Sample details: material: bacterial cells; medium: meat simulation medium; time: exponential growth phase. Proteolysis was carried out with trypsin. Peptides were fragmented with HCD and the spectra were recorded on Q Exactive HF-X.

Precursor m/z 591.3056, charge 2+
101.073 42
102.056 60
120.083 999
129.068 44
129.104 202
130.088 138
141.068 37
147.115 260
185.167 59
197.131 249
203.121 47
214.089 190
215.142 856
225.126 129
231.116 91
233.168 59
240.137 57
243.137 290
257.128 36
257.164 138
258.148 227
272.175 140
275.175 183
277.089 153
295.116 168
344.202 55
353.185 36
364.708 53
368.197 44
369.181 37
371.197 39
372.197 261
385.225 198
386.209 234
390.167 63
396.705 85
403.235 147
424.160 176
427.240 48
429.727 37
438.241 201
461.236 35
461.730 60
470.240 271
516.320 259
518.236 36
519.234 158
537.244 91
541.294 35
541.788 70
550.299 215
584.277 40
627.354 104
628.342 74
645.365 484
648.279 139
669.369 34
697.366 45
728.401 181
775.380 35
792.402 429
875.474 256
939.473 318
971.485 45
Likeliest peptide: ELFM(ox)ELQQK (confidence 99%)
Molecular formula: C52H84N12O17S
Calculated mass: 1180.5798 Da
Mass error: +14.2 ppm
Matched intensity: 83%
Cleavages seen: 7 of 8
Protein match: Aldehyde-alcohol dehydrogenase (adhE, A0AB35G039)
Protein positions: 600-608
Precursor neutral mass: 1180.597 Da
Annotation:
147.115	y1
275.175	y2
403.235	y3
516.320	y4
645.365	y5
792.402	y6
396.705	y6(2+)
939.473	y7
470.240	y7(2+)
243.137	b2
537.244	b4
129.104	y1-H2O
130.088	y1-NH3
257.164	y2-H2O
258.148	y2-NH3
385.225	y3-H2O
386.209	y3-NH3
627.354	y5-H2O
628.342	y5-NH3
728.401	y6-CH4SO
775.380	y6-NH3
364.708	y6-CH4SO(2+)
875.474	y7-CH4SO
438.241	y7-CH4SO(2+)
461.236	y7-H2O(2+)
461.730	y7-NH3(2+)
225.126	b2-H2O
372.197	b3-H2O
519.234	b4-H2O
648.279	b5-H2O
102.056	a1
215.142	a2
257.128	internal-QQ
277.089	internal-M(ox)E
295.116	internal-FM(ox)
353.185	internal-ELQ-H2O
371.197	internal-ELQ
424.160	internal-FM(ox)E
518.236	internal-M(ox)ELQ
101.073	Imm-Q
120.083	Imm-F